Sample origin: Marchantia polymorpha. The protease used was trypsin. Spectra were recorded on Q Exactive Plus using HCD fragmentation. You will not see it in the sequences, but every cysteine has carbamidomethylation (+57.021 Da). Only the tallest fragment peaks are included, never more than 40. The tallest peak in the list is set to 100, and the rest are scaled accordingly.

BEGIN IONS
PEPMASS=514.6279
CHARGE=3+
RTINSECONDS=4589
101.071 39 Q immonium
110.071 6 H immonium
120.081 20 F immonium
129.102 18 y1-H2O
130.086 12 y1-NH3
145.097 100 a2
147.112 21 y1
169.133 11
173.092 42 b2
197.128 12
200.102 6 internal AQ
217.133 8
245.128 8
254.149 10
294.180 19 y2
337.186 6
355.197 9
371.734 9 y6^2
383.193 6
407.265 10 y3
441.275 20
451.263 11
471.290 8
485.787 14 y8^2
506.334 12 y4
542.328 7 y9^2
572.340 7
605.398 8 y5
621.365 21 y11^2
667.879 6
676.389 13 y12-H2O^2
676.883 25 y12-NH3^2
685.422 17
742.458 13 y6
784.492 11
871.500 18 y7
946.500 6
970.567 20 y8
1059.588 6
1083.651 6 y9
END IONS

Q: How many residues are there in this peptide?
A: 14 residues long.

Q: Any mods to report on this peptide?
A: Negative.

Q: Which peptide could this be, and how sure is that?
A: TAQGTIVEHVVLFK (secure)
Further peaks fit a co-eluting peptide: FPVLTPNLK (2+, m/z 514.81): b2 at 245.128, y4 at 471.290, y5 at 572.340, y6 at 685.422, y7 at 784.492